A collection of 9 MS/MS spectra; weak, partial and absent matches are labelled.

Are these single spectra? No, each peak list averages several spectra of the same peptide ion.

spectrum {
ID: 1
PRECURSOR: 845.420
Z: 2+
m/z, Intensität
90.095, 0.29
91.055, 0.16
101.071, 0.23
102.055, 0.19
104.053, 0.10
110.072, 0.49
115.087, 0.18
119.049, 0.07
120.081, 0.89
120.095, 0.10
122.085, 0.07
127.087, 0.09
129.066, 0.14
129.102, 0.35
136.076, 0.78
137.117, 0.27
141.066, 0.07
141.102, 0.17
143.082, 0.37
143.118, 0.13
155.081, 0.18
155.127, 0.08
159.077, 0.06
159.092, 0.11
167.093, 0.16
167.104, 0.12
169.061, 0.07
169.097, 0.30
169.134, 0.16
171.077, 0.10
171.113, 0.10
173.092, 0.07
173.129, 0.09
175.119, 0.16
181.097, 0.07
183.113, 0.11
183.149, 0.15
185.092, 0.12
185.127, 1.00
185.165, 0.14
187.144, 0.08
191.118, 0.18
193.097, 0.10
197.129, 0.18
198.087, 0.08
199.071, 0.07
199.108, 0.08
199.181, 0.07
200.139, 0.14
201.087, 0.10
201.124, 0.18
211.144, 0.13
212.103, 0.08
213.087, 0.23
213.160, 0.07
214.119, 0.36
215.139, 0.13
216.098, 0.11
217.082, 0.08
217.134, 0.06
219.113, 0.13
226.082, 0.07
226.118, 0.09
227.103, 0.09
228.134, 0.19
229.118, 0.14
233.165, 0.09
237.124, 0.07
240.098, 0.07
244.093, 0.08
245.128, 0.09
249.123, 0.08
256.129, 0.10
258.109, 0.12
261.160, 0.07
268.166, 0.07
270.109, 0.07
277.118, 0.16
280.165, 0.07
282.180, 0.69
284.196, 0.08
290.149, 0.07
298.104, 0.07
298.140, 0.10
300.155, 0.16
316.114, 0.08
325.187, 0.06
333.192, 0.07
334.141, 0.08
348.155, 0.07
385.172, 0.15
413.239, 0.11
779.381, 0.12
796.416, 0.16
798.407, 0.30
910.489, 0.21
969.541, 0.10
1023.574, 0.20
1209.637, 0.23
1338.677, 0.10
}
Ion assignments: 102.055 (immonium E); 115.087 (a2); 120.081 (immonium F); 143.082 (b2); 159.077 (y1-NH3); 214.119 (b3)
Possible peptides:
- AAAFEGELIPASQ[Deamidated]IDR[Deamidated]	low

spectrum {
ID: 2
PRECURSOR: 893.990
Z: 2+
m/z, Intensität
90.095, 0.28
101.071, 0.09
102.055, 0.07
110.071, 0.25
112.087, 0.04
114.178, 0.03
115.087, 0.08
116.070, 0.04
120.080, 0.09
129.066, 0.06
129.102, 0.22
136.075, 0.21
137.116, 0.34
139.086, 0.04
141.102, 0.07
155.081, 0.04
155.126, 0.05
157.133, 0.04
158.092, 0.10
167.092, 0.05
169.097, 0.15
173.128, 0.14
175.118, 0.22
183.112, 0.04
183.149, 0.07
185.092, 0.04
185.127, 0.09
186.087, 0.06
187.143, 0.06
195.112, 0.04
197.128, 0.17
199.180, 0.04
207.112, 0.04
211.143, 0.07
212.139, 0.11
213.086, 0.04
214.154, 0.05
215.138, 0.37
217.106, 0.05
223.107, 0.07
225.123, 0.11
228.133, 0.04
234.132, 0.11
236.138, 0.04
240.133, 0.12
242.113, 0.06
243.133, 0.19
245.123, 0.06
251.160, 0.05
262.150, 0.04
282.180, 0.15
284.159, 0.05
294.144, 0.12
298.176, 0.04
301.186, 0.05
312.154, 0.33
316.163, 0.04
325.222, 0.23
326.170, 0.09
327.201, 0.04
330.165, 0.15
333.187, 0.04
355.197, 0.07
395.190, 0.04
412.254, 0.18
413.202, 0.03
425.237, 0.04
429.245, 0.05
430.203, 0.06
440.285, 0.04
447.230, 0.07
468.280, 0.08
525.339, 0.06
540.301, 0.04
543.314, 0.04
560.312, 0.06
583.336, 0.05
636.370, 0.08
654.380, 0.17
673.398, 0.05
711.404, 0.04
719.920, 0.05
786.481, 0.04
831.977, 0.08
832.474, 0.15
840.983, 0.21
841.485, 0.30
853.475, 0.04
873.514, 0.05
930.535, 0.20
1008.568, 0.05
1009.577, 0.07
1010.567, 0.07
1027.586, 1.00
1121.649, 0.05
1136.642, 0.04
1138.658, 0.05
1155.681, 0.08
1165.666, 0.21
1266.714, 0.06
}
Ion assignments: 102.055 (a1); 112.087 (immonium R-NH3); 158.092 (y1-NH3); 175.118 (y1); 215.138 (a2); 225.123 (b2-H2O); 242.113 (internal-PGS); 243.133 (b2); 245.123 (y2-NH3); 262.150 (y2); 312.154 (b3-H2O); 316.163 (y3-NH3); 330.165 (b3); 333.187 (y3); 355.197 (internal-PGSL); 412.254 (internal-LINA); 425.237 (b4-H2O); 430.203 (y4-NH3); 447.230 (y4); 468.280 (internal-PGSLL); 560.312 (y5); 673.398 (y6); 786.481 (y7); 873.514 (y8); 930.535 (y9); 1009.577 (y10-H2O); 1010.567 (y10-NH3); 1027.586 (y10)
Possible peptides:
- EISLM[Oxidation]K[Acetyl]PGSLLINASR	high
Intensity explained: 37%
Residues whose order the peaks leave open: E1-I2, L4-K6

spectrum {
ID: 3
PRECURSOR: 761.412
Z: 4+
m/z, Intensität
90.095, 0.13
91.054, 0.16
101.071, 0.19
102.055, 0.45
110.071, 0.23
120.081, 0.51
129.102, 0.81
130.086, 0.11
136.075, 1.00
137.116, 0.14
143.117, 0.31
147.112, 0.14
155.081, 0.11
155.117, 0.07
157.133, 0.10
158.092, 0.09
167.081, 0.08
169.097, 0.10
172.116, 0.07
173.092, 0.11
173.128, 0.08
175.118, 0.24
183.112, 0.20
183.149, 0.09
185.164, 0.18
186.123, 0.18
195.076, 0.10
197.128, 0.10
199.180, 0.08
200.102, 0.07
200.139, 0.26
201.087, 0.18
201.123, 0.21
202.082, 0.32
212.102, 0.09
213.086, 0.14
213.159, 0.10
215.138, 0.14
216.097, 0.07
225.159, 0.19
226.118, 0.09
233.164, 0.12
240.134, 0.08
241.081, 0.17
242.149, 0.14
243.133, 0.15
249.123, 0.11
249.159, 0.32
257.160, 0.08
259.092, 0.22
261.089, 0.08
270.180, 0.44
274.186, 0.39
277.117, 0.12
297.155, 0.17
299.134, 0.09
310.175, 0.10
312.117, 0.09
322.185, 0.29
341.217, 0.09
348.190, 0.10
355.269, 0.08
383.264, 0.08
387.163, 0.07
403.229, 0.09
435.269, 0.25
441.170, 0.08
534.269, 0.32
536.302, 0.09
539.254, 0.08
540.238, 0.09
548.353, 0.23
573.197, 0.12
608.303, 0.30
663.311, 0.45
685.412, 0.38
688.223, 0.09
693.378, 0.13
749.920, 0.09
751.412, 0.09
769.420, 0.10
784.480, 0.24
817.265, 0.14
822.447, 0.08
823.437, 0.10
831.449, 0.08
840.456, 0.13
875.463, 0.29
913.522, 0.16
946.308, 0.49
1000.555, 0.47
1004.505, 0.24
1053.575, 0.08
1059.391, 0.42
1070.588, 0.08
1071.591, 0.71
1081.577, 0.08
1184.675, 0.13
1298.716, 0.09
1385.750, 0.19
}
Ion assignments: 102.055 (immonium E); 110.071 (immonium H); 136.075 (immonium Y); 143.117 (a2); 270.180 (b3); 322.185 (y2); 341.217 (internal-AVIG); 348.190 (internal-ALY); 355.269 (a4); 383.264 (b4); 435.269 (y3); 536.302 (y9^2); 548.353 (y4); 685.412 (y5); 693.378 (y12^2); 749.920 (y13^2); 751.412 (b9-H2O); 769.420 (b9); 784.480 (y6); 822.447 (b10-H2O); 823.437 (b10-NH3); 831.449 (y14^2); 840.456 (b10); 913.522 (y7); 1000.555 (y8); 1053.575 (y9-H2O); 1071.591 (y9); 1184.675 (y10); 1298.716 (y11); 1385.750 (y12)
Possible peptides:
- VAVIGGGNTAVEEALYLSNIASEVHLIHR[Label:13C(6)15N(4)]	high
Intensity explained: 37%
Residues whose order the peaks leave open: V1-V3, G5-T9, V11-L15, H28-R29

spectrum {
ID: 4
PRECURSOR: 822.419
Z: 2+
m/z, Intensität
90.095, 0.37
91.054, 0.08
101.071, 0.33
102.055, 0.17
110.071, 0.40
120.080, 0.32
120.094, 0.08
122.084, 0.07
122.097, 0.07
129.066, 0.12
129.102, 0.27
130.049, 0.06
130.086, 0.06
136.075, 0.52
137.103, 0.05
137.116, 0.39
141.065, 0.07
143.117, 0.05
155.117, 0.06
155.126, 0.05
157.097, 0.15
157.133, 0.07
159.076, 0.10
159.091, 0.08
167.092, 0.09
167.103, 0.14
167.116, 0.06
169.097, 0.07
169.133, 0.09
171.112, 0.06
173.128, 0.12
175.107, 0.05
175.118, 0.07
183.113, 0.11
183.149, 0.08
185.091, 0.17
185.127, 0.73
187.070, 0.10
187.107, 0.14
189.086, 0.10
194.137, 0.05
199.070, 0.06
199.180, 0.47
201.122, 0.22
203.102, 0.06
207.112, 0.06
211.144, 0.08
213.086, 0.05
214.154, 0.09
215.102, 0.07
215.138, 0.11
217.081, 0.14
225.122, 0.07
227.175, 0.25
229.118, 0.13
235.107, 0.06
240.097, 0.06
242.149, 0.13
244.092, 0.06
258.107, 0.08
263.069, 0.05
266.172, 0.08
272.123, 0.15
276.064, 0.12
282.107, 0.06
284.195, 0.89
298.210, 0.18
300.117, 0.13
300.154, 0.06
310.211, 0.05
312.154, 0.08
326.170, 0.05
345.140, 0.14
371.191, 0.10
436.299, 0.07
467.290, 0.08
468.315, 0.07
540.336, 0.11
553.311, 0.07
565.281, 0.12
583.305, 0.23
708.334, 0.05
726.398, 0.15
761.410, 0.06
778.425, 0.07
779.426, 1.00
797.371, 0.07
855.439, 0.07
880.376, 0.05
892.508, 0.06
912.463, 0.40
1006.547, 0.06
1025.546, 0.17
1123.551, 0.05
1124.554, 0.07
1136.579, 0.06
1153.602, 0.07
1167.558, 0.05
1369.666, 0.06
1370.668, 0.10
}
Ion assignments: 199.180 (a2); 227.175 (b2); 310.211 (b3-H2O)
Possible peptides:
- LLTTC[Carboxymethyl]NIPVPSDVR[Carboxymethyl]	low

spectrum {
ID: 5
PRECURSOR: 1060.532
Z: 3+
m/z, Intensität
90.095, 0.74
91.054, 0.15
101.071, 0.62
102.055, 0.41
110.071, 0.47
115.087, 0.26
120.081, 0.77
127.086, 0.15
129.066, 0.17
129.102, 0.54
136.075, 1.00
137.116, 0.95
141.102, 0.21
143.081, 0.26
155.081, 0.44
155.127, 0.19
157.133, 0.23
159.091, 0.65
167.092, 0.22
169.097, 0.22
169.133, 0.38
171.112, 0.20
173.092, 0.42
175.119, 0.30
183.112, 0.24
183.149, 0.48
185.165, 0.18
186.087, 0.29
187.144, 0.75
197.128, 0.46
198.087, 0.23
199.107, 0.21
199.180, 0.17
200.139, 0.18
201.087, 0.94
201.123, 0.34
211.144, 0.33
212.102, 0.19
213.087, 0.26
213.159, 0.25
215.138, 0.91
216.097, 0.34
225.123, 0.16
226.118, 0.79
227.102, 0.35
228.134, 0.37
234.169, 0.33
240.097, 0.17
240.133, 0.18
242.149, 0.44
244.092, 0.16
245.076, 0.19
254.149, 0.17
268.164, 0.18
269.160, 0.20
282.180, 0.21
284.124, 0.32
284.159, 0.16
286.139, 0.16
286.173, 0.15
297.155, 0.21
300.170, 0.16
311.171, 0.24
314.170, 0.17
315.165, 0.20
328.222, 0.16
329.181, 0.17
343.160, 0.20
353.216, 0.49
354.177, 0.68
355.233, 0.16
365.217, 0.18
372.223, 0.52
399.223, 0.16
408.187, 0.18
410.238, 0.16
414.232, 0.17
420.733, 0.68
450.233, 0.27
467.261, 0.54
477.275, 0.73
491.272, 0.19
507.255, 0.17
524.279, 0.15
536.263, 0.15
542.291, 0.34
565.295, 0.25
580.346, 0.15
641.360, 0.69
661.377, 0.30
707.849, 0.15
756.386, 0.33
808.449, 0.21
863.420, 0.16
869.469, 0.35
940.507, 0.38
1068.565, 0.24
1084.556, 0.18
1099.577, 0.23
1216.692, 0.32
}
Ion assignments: 101.071 (immonium Q); 102.055 (immonium E); 136.075 (immonium Y); 173.092 (a2); 199.107 (y3-NH3^2); 201.087 (b2); 268.164 (y2-H2O); 286.173 (y2); 315.165 (a4); 343.160 (b4); 414.232 (y3); 524.279 (y4-H2O); 542.291 (y4); 641.360 (y5); 756.386 (y6); 869.469 (y7); 940.507 (y8); 1068.565 (y9)
Possible peptides:
- AEAAELEVDELK[Label:13C(6)15N(2)]SQLADYQQALDVQQTR[Label:13C(6)15N(4)]	fairly high
Intensity explained: 21%
Residues whose order the peaks leave open: A1-E2, E5-Q19, T27-R28

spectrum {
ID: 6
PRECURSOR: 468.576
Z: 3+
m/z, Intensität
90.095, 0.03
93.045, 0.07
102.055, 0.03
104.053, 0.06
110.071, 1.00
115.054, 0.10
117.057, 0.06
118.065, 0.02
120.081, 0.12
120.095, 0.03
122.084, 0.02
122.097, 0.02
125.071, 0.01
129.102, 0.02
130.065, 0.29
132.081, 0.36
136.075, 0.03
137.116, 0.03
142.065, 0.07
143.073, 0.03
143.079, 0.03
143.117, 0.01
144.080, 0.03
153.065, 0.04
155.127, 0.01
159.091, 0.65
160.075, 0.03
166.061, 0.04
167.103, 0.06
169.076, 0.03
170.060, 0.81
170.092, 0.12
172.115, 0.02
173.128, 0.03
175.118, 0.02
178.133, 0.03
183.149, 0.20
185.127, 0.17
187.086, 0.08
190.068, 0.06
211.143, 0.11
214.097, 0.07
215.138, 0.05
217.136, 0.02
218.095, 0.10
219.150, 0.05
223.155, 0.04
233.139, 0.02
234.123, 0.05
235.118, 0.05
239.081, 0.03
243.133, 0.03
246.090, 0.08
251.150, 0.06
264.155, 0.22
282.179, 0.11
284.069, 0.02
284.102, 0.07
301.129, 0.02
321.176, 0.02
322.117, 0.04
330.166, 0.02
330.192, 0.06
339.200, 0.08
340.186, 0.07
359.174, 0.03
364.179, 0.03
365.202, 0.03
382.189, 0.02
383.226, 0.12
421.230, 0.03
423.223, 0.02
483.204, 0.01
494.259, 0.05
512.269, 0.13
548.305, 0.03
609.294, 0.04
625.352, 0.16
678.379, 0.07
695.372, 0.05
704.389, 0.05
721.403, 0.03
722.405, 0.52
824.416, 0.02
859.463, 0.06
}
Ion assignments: 102.055 (immonium E); 104.053 (immonium M); 110.071 (immonium H); 159.091 (immonium W); 183.149 (internal-PL-CO); 185.127 (y1); 211.143 (internal-PL); 215.138 (internal-LE-CO); 218.095 (internal-NM-CO); 223.155 (internal-LH-CO); 235.118 (internal-HP); 243.133 (internal-LE); 246.090 (internal-NM); 251.150 (internal-LH); 282.179 (y2); 284.102 (b2-NH3); 301.129 (b2); 340.186 (internal-PLE); 359.174 (internal-NML); 382.189 (internal-MLH); 383.226 (y3); 421.230 (y7-H2O^2); 494.259 (y4-H2O); 512.269 (y4); 625.352 (y5); 704.389 (y6-H2O); 722.405 (y6); 859.463 (y7)
Possible peptides:
- WNMLHPLETPR[Label:13C(6)15N(4)]	high
Intensity explained: 52%
Residues whose order the peaks leave open: W1-N2, M3-L4

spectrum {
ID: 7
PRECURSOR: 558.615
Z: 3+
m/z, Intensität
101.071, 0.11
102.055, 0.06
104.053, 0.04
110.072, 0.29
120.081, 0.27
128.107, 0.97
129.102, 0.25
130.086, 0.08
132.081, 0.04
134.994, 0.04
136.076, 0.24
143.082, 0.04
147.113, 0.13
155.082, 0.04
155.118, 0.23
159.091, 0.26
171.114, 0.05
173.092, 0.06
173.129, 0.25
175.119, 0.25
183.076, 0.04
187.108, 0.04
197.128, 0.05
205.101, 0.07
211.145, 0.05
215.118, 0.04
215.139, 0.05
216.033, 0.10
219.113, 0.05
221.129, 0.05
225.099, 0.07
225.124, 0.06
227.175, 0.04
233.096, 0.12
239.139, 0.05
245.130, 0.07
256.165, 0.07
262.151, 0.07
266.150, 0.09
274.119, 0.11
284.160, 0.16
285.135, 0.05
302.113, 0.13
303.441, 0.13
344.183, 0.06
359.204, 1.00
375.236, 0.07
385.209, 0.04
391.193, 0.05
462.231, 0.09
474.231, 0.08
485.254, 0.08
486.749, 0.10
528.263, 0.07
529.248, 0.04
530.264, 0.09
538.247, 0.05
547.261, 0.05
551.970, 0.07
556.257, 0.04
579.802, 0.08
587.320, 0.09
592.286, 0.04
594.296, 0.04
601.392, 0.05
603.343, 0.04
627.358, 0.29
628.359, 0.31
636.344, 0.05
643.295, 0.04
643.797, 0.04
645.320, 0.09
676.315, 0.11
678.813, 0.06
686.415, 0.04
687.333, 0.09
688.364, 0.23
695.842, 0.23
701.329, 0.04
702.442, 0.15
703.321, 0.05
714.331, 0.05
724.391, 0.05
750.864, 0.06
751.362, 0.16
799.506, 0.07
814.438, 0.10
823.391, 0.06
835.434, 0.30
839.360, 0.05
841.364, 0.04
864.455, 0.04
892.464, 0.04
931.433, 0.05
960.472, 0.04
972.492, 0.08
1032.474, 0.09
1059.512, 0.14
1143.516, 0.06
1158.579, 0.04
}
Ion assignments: 101.071 (immonium Q); 104.053 (immonium M); 110.072 (immonium H); 120.081 (immonium F); 128.107 (a1); 175.119 (y1); 187.108 (internal-VS); 197.128 (internal-TI-H2O); 205.101 (internal-TM-CO); 215.139 (internal-TI); 225.099 (internal-SH); 233.096 (internal-TM); 256.165 (a2); 262.151 (y2); 266.150 (b2-H2O); 284.160 (b2); 285.135 (internal-HF); 359.204 (y3); 385.209 (b3); 474.231 (y4); 486.749 (y8^2); 530.264 (y9^2); 579.802 (y10^2); 587.320 (y5); 645.320 (y11^2); 687.333 (y12-NH3^2); 688.364 (y6); 695.842 (y12^2); 750.864 (y13-H2O^2); 751.362 (y13-NH3^2); 835.434 (y7); 972.492 (y8); 1059.512 (y9); 1158.579 (y10)
Possible peptides:
- [Acetyl]-LQTMVSHFTIDPSR	high
Intensity explained: 51%
Residues whose order the peaks leave open: L1-Q2

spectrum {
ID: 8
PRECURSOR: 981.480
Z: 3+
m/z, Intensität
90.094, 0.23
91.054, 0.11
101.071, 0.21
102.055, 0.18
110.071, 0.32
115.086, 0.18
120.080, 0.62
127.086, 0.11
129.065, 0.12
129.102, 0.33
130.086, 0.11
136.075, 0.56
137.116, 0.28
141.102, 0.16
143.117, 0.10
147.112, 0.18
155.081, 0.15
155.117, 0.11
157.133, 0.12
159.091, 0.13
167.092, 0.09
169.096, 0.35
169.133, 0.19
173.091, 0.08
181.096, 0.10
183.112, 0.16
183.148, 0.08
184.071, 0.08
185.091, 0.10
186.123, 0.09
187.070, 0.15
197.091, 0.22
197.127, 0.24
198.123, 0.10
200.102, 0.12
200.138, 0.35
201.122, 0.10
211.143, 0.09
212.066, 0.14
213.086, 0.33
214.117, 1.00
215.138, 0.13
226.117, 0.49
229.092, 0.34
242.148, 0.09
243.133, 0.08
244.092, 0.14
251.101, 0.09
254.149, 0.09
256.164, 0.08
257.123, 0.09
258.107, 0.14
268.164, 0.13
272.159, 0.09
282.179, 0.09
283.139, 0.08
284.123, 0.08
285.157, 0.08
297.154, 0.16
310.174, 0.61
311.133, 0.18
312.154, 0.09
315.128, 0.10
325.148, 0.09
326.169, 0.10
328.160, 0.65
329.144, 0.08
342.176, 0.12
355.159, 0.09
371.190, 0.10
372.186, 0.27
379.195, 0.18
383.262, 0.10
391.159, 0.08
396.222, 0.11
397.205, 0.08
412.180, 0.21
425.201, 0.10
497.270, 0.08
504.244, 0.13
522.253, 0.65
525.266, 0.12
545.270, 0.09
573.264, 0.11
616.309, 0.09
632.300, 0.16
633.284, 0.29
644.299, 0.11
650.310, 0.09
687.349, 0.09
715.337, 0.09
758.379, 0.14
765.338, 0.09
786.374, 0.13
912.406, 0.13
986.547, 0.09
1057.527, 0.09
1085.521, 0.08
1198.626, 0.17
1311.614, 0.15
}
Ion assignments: 101.071 (immonium Q); 102.055 (immonium E); 120.080 (immonium F); 129.102 (y1-H2O); 130.086 (y1-NH3); 136.075 (immonium Y); 147.112 (y1); 186.123 (a2); 197.091 (b2-NH3); 200.102 (internal-AAG); 214.117 (b2); 242.148 (internal-AGA[Trimethyl]); 254.149 (internal-SAI-H2O); 256.164 (internal-IAA); 272.159 (internal-SAI); 285.157 (internal-NIG); 310.174 (y2); 311.133 (b3-NH3); 328.160 (b3); 342.176 (internal-NNI); 371.190 (internal-GEIA); 391.159 (internal-FDQ); 425.201 (y3); 504.244 (y4-H2O); 522.253 (y4); 632.300 (y5-H2O); 633.284 (y5-NH3); 650.310 (y5); 765.338 (y6); 912.406 (y7); 1311.614 (y12)
Possible peptides:
- VNNIGEIAAAGA[Trimethyl]DM[Oxidation]FVAGSAIFDQPDYK	fairly high
Intensity explained: 44%
Residues whose order the peaks leave open: V1-N2, I4-V16, A17-I21

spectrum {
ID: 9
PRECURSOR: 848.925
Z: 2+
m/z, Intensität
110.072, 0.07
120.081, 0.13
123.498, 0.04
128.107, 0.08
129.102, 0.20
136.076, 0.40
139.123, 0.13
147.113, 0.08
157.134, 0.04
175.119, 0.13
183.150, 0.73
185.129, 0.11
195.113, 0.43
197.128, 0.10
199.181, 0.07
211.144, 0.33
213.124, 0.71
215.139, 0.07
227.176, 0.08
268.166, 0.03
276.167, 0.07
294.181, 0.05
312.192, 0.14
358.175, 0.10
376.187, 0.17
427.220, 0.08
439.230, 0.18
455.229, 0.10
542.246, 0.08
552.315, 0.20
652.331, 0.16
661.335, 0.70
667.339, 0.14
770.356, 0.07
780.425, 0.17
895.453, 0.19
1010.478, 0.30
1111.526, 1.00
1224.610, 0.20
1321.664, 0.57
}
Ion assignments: 128.107 (a1); 136.076 (immonium Y); 175.119 (y1); 183.150 (internal-PI-CO); 185.129 (a2); 195.113 (b2-H2O); 197.128 (internal-IT-H2O); 211.144 (internal-PI); 213.124 (b2); 215.139 (internal-IT); 276.167 (y2); 294.181 (internal-PIT-H2O); 312.192 (internal-PIT); 358.175 (b3-H2O); 376.187 (b3); 427.220 (internal-PITD); 439.230 (y3); 455.229 (b4-H2O); 542.246 (internal-PITDD); 552.315 (y4); 652.331 (y11-H2O^2); 661.335 (y11^2); 667.339 (y5); 780.425 (y6); 895.453 (y7); 1010.478 (y8); 1111.526 (y9); 1224.610 (y10); 1321.664 (y11)
Possible peptides:
- [Acetyl]-LGYPITDDLDIYTR	high
Intensity explained: 89%
Residues whose order the peaks leave open: L1-G2

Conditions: Organism(s): Escherichia coli. Acquired with HCD fragmentation.